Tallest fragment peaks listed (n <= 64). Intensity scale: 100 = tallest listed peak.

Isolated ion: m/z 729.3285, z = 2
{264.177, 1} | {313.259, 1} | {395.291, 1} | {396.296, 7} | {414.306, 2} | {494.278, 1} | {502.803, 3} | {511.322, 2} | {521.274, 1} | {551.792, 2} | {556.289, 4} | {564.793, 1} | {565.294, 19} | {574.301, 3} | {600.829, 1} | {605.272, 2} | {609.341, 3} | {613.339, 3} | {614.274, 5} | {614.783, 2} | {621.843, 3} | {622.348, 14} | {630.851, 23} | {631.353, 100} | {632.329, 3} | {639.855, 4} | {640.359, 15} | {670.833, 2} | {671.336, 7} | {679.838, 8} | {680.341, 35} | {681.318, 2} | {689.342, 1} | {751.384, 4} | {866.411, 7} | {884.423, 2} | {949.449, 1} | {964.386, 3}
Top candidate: AGETR[+6.0201]FT[+79.9663]DT[+79.9663]R[+6.0201]K[+4.0251] (moderate); AGET[+79.9663]R[+6.0201]FTDT[+79.9663]R[+6.0201]K[+4.0251] (very low)
Localization is not certain.
Protein: Elongation factor 2 (EEF2, P13639) | Protein positions: 51-61
Ions assigned under the best match: y2 (313.259); y3 (494.278); b5 (521.274); b8 (964.386); y3-H3PO4 (396.296); y4-H3PO4 (511.322); y8-H3PO4^2 (551.792); b7-H3PO4 (751.384); b8-H3PO4 (866.411); b10-H3PO4^2 (605.272); p-H3PO4^2 (680.341)

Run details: Source organism: Homo sapiens. Sample conditions: strain: Jurkat (CD22BBz CAR clone) co-incubated with NALM6; material: cells; time: 15 min co-incubation; extract: phosphopeptides (TiO2 and Fe-NTA enrichment); fraction: high pH fraction 5. Digested with trypsin. Spectra were acquired by HCD fragmentation; the instrument was Q Exactive HF-X.